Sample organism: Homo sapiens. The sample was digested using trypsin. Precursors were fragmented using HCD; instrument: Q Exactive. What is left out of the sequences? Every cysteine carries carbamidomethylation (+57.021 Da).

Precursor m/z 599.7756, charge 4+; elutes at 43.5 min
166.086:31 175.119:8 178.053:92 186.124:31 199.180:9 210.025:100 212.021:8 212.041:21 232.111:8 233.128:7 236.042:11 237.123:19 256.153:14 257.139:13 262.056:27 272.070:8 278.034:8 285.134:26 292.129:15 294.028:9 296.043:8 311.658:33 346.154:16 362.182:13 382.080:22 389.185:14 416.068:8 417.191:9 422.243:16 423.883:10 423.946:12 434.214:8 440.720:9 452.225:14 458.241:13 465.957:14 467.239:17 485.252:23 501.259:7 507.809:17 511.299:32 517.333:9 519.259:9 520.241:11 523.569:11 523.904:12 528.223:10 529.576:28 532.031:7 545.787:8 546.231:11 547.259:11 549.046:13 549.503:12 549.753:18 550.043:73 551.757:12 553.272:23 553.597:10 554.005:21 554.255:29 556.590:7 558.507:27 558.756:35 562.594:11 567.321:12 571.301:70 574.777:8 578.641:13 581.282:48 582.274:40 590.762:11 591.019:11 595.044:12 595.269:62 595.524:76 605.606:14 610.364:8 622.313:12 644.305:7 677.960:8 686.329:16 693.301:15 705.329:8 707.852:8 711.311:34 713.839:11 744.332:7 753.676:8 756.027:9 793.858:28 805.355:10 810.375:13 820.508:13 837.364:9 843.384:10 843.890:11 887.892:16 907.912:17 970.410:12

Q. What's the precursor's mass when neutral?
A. 2395.073 Da, where the mass equals 4 times (m/z − 1.00728).

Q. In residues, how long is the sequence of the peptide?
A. Residue count: 20.

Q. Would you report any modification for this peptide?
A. No, none.

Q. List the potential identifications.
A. HFSIHTGEKPYECVECGKAF [high]

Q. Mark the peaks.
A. 166.086 = y1; 237.123 = y2; 257.139 = a2; 285.134 = b2; 311.658 = b5²⁺; 346.154 = internal CGK; 362.182 = b6²⁺; 417.191 = internal CGKA; 422.243 = y4; 467.239 = b4-H2O; 485.252 = b4; 519.259 = b9²⁺; 529.576 = b13³⁺; 562.594 = b14³⁺; 582.274 = y5; 595.269 = prec-H2O⁴⁺; 595.524 = prec-NH3⁴⁺; 605.606 = b15³⁺; 622.313 = b5; 677.960 = b17³⁺; 693.301 = y6-H2O; 705.329 = b12-NH3²⁺; 711.311 = y6; 713.839 = b12²⁺; 744.332 = y12²⁺; 753.676 = y19³⁺; 793.858 = b13²⁺; 810.375 = y7; 837.364 = y14²⁺; 843.384 = b14²⁺; 843.890 = b14²⁺+i; 887.892 = y15²⁺; 907.912 = b15²⁺; 970.410 = y8

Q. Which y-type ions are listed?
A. y1, y2, y4, y5, y6, y7, y8, y12, y14, y15 and y19.

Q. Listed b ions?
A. b2, b4, b5, b6, b9, b12, b13, b14, b15 and b17.

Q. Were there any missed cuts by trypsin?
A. Cleavage did not occur after K18; the total is 1.